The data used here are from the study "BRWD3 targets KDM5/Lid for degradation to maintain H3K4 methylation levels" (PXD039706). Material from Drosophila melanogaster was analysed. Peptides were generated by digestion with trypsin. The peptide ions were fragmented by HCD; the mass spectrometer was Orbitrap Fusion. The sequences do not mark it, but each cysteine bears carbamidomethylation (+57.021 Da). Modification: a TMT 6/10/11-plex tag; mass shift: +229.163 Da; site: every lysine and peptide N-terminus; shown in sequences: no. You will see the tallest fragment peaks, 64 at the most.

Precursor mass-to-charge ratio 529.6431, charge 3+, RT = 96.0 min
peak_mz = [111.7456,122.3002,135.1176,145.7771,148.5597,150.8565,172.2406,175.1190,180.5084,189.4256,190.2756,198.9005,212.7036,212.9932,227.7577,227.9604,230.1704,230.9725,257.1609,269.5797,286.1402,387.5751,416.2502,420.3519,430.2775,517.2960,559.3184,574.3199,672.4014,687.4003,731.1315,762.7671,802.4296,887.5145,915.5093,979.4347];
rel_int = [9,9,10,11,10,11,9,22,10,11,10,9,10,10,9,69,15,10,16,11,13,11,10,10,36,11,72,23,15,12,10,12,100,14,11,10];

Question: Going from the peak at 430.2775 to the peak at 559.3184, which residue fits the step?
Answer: For a gap of 129.0409, the match is glutamate (E), with residue mass 129.0426.

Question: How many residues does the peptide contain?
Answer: It contains 12 residues.

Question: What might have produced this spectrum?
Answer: WTGLDLIEGVVR, very strong

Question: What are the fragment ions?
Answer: 175.1190 -> y1 | 230.1704 -> cleaved tag | 257.1609 -> y2-NH3 | 286.1402 -> int GLD | 416.2502 -> b1 | 430.2775 -> y4 | 517.2960 -> b2 | 559.3184 -> y5 | 574.3199 -> b3 | 672.4014 -> y6 | 687.4003 -> b4 | 802.4296 -> b5 | 887.5145 -> a6 | 915.5093 -> b6

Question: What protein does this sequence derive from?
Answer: T-complex protein 1 subunit alpha (CCT1, P12613), residues 488 to 499.

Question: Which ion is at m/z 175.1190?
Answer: Peak at m/z 175.1190, assigned y1: the last residue (R), charge 1+.

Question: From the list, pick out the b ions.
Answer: b1, b2, b3, b4, b5 and b6.

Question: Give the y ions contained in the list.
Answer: y1, y4, y5 and y6.